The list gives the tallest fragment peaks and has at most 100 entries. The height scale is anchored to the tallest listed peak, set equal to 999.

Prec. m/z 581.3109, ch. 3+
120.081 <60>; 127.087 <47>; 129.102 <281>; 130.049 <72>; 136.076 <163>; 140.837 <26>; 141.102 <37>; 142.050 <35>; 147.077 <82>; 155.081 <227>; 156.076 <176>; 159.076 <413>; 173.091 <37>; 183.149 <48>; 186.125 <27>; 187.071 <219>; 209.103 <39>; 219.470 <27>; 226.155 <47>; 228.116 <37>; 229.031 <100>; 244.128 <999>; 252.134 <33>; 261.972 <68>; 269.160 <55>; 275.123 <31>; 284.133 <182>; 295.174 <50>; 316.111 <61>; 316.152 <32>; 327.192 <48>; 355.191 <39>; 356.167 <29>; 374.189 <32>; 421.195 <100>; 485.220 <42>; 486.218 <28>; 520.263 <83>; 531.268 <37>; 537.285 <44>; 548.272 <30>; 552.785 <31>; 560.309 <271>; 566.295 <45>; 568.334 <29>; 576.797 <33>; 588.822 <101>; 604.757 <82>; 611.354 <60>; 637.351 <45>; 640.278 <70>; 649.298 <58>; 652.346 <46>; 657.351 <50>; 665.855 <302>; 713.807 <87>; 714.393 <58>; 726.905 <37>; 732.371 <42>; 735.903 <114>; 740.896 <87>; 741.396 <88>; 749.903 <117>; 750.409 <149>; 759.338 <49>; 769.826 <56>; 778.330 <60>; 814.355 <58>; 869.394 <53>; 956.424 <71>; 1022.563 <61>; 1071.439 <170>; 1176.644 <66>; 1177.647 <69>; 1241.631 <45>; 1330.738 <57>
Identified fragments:
147.08: y2 +GA
244.13: y3 +P
566.30: y7
611.35: b6
1022.56: b11
560.31: b12 2+ +P
1176.64: b13 +G
588.82: b13 2+
637.35: b14 2+ +P
1330.74: b15 +G
665.86: b15 2+
714.39: b16 2+ +P
749.90: b17 2+ +A
657.35: b15-NH3 2+
740.90: b17-H2O 2+
741.40: b17-NH3 2+
252.13: int PGP
750.41: b17 2+ 13C
1177.65: b13 13C
Suggested sequence: KEAGPKPLGSGPGPGPAPGA
Match probability: 90%
Other possibilities: none close
Mods: none; Calculated monoisotopic mass: 1740.9159 Da; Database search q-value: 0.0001

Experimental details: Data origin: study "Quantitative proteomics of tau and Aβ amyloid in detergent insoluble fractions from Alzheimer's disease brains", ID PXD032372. Species sampled: Homo sapiens. Sample details: material: frontal cortex; clinical group: Alzheimer's disease. Protease: Lys-N. Measured on Orbitrap Eclipse (HCD).